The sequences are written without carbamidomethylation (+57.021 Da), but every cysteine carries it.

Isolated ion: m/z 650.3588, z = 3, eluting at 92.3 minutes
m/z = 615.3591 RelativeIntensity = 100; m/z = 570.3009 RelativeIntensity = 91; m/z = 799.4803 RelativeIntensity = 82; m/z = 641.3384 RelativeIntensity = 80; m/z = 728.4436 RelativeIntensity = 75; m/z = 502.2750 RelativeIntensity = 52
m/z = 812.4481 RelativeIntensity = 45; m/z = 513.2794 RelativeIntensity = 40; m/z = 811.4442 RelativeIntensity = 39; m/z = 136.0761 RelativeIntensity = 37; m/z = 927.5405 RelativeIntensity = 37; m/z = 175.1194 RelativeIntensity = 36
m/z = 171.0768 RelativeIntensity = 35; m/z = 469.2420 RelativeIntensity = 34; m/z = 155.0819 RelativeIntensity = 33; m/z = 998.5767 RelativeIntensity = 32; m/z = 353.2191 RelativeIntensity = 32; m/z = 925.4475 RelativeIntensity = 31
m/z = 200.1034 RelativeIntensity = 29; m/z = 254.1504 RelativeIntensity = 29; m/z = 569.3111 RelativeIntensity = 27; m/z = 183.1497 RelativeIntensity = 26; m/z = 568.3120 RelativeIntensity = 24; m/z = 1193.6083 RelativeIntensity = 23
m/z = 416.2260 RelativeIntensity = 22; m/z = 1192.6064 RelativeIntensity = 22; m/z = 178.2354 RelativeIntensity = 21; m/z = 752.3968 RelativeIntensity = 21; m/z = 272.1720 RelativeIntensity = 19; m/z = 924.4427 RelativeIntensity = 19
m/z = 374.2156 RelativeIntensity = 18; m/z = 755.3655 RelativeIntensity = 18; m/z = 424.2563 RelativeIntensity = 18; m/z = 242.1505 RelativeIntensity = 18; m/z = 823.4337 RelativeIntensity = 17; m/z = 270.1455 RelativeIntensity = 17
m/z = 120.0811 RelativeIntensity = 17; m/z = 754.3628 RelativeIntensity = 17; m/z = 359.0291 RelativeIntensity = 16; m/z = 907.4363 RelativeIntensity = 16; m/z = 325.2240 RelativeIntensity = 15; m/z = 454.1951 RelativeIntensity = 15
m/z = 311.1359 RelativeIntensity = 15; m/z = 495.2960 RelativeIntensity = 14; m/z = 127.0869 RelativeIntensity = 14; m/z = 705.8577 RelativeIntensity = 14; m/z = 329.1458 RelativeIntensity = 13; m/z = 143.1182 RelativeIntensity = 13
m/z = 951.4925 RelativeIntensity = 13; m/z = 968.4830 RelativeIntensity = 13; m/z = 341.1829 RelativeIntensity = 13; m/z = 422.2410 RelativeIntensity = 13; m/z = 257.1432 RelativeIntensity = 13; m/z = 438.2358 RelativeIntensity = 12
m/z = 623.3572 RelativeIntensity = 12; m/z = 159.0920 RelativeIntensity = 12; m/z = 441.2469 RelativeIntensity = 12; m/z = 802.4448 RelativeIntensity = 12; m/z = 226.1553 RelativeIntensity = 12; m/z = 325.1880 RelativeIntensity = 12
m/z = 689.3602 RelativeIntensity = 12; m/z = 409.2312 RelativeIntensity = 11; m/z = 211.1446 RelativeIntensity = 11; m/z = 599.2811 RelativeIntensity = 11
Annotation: y1 at 175.1194, y3 at 374.2156, y4 at 502.2750, y5 at 615.3591, y6 at 728.4436, y7 at 799.4803, y8 at 927.5405, y9 at 998.5767, b2 at 155.0819, b3 at 254.1504, b4 at 353.2191, b5 at 424.2563, b6 at 495.2960, b7 at 623.3572, b8 at 752.3968, b9 at 823.4337, b10 at 951.4925, a2 at 127.0869, a3 at 226.1553, a4 at 325.2240, int VAA at 242.1505, int AQE-18 at 311.1359, int AQE at 329.1458, int LQQA at 441.2469
ID: GPVVAAQEAQAQAILQQAR [99%]
PTMs: none | Formula: C83H141N27O27 | Precursor error: +2.8 ppm | Bond coverage: 16 of 18 | Protein: Collagen alpha-2(XI) chain (COL11A2, P13942) | Position in protein: 464-482 | Organism: Homo sapiens | Precursor neutral mass: 1948.055 Da

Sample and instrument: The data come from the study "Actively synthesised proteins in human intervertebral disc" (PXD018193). Organism: Homo sapiens. The sample: material: annulus fibrosus; clinical group: adolescent idiopathic scoliosis (young, non-degenerated); treatment: ex vivo explant culture with heavy arginine and lysine in hypoxia (1% oxygen); time: 7 days; medium: arginine- and lysine-free alpha-MEM with 10% dialysed FBS, Arg6 and Lys4. Enzyme used for proteolysis: trypsin. Fragmentation: HCD; instrument: Orbitrap Fusion Lumos.